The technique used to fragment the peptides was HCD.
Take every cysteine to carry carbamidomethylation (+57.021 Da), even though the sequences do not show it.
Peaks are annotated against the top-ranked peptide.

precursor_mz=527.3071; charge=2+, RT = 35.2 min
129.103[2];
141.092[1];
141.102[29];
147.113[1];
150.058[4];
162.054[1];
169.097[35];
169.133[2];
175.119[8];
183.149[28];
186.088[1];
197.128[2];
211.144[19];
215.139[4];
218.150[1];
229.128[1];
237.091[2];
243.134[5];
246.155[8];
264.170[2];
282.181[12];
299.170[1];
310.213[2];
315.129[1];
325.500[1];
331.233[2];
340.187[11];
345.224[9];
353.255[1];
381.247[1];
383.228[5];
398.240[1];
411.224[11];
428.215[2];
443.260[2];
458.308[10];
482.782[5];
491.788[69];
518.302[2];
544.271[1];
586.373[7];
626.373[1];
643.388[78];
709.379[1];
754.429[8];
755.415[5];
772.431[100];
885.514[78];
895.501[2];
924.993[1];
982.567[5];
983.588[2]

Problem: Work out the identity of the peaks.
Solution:
- y1 +R, 175.119
- y2 +A, 246.155
- y3 +V, 345.224
- y4 +L, 458.308
- y6 +GQ, 643.388
- y7 +Q(deam), 772.431
- y8 +L, 885.514
- y8^2, 443.260
- y9 +P, 982.567
- y9^2, 491.788
- b2 +AP, 169.097
- b3 +L, 282.181
- b4 +Q(deam), 411.224
- y2-17, 229.128
- b3-18, 264.170
- a2, 141.102
- a4, 383.228
- precursor-18^2, 518.302
- int(PL-28), 183.149
- int(GQ), 186.088
- int(PL), 211.144
- int(LQ(deam)-28), 215.139
- int(LQ(deam)), 243.134
- int(GQL), 299.170
- int(Q(deam)GQ), 315.129
- int(PLQ(deam)), 340.187
- int(GQLV), 398.240
- int(LQ(deam)GQ), 428.215

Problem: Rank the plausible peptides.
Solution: APLQ(deam)GQLVAR - confident

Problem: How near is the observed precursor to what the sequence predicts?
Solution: Expected m/z 527.3062; deviation +1.7 ppm.

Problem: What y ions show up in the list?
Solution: y1, y2, y3, y4, y6, y7, y8 and y9.

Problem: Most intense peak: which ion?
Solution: m/z 772.431 is assigned as y7, that is, the last 7 residues (QGQLVAR), charge 1+.